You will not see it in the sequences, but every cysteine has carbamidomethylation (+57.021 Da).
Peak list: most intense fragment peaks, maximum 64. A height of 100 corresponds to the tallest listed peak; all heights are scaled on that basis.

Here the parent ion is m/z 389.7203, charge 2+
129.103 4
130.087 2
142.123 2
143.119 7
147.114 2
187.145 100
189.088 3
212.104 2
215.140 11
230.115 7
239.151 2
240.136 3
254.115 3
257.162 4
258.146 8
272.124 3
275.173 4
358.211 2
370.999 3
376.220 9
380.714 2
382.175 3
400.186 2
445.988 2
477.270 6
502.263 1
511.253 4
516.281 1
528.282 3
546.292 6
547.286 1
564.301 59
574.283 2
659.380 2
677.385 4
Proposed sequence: TLSTTQK
Estimated confidence: 99%
Next best: none found
Formula: C32H59N9O13 | Theoretical neutral mass: 777.4232 Da | Matched intensity: 85% | Organism: Homo sapiens | Residues the ladder does not order: none
Fragment ions: 147.11: y1, 275.17: y2, 376.22: y3, 477.27: y4, 564.30: y5, 677.39: y6, 215.14: b2, 129.10: y1-H2O, 130.09: y1-NH3, 257.16: y2-H2O, 258.15: y2-NH3, 358.21: y3-H2O, 546.29: y5-H2O, 659.38: y6-H2O, 187.15: a2, 380.71: precursor-H2O^2, 189.09: internal-ST, 212.10: internal-TQ-H2O, 230.12: internal-TQ

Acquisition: Biological source: Homo sapiens. Fragmentation = HCD.